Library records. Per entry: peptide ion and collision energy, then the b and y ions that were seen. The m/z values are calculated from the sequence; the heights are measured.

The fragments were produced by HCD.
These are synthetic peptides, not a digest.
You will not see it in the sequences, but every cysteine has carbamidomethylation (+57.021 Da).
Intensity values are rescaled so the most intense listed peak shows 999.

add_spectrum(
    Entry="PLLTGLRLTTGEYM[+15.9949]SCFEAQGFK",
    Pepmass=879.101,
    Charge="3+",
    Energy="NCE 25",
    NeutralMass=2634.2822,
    mz_array=np.array([147.113, 211.144, 294.181, 324.228, 351.203, 425.276, 432.787, 479.261, 483.311, 533.835, 537.240, 550.298, 610.757, 626.867, 679.341, 692.289, 708.398, 751.482, 781.916, 785.321, 825.432, 826.409, 835.845, 864.567, 905.447, 965.614, 986.440, 1020.961, 1043.503, 1066.662, 1073.472, 1077.503, 1106.014, 1123.683, 1143.051, 1156.538, 1171.561, 1213.080, 1220.507, 1245.096, 1252.726, 1269.622, 1383.571, 1415.789, 1562.825]),
    intensity_array=np.array([115, 586, 57, 299, 241, 92, 23, 103, 80, 46, 46, 149, 184, 253, 207, 241, 276, 34, 425, 23, 126, 299, 34, 80, 57, 103, 172, 57, 149, 92, 551, 69, 321, 46, 80, 735, 34, 999, 184, 46, 241, 207, 80, 80, 46]),
    assignment=["y1", "b2", "y2", "b3", "y3", "b4", "b8^2", "y4", "b9^2", "b10^2", "y9^2", "y5", "y10^2", "b12^2", "y6", "y11^2", "b13^2", "b7", "b14^2", "y13^2", "b15^2", "y7", "y14^2", "b8", "b16^2", "b9", "y8", "y17^2", "b18^2", "b10", "y9", "y18^2", "y19^2", "b11", "b20^2", "y20^2", "b21^2", "y21^2", "y10", "b22^2", "b12", "y22^2", "y11", "b13", "b14"]
)

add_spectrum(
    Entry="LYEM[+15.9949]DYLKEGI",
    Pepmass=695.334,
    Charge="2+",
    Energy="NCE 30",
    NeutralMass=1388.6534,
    mz_array=np.array([132.102, 189.123, 277.155, 318.166, 406.197, 446.261, 492.739, 553.233, 557.260, 559.345, 629.787, 638.792, 668.260, 722.408, 831.323, 837.435, 944.407, 984.471, 1113.513, 1201.545, 1258.566, 1276.577]),
    intensity_array=np.array([310, 220, 769, 110, 280, 999, 110, 80, 120, 569, 60, 250, 240, 330, 170, 380, 130, 390, 569, 50, 90, 140]),
    assignment=["y1", "y2", "b2", "y3", "b3", "y4", "y8^2", "b4", "y9^2", "y5", "b10^2", "y10^2", "b5", "y6", "b6", "y7", "b7", "y8", "y9", "b9", "b10", "y10"]
)

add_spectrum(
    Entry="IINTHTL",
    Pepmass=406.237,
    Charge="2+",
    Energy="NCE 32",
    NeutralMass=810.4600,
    mz_array=np.array([132.102, 227.175, 233.150, 370.208, 471.256, 585.299, 680.373, 698.383]),
    intensity_array=np.array([158, 315, 126, 999, 389, 957, 494, 641]),
    assignment=["y1", "b2", "y2", "y3", "y4", "y5", "b6", "y6"]
)

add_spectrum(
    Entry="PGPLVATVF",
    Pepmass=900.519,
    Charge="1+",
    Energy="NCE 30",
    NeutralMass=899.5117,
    mz_array=np.array([155.081, 166.086, 252.134, 365.218, 464.287, 535.324, 636.372, 735.440]),
    intensity_array=np.array([90, 80, 180, 979, 999, 709, 290, 140]),
    assignment=["b2", "y1", "b3", "b4", "b5", "b6", "b7", "b8"]
)

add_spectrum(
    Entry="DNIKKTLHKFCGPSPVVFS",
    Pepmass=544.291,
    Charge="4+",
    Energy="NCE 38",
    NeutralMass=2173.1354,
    mz_array=np.array([106.050, 230.077, 253.118, 343.161, 451.255, 475.775, 513.942, 542.952, 575.303, 599.351, 608.326, 613.356, 693.372, 700.399, 721.882, 770.409, 813.483, 813.925, 862.451, 911.985, 950.542]),
    intensity_array=np.array([999, 769, 979, 170, 40, 140, 160, 450, 569, 220, 90, 50, 100, 100, 330, 210, 80, 739, 80, 400, 130]),
    assignment=["y1", "b2", "y2", "b3", "y4", "b8^2", "b13^3", "b14^3", "b15^3", "b5", "b16^3", "b10^2", "b11^2", "b6", "b12^2", "b13^2", "b7", "b14^2", "b15^2", "b16^2", "b8"]
)

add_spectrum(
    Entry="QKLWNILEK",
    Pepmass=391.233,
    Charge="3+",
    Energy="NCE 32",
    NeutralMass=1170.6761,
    mz_array=np.array([147.113, 257.161, 276.155, 370.245, 389.239, 502.324, 522.316, 556.324, 616.366, 670.367, 802.446, 915.530]),
    intensity_array=np.array([905, 42, 614, 83, 999, 229, 21, 52, 104, 52, 62, 21]),
    assignment=["y1", "b2", "y2", "b3", "y3", "y4", "y8^2", "b4", "y5", "b5", "y6", "y7"]
)

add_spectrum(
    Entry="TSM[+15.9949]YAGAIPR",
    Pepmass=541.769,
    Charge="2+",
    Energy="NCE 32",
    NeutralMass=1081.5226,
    mz_array=np.array([175.119, 189.087, 272.172, 336.122, 385.256, 447.729, 456.293, 491.245, 499.186, 513.314, 570.223, 584.352, 698.281, 747.415, 894.450, 981.482]),
    intensity_array=np.array([90, 100, 410, 180, 130, 110, 110, 20, 40, 999, 20, 879, 20, 909, 140, 20]),
    assignment=["y1", "b2", "y2", "b3", "y3", "y8^2", "y4", "y9^2", "b4", "y5", "b5", "y6", "b7", "y7", "y8", "y9"]
)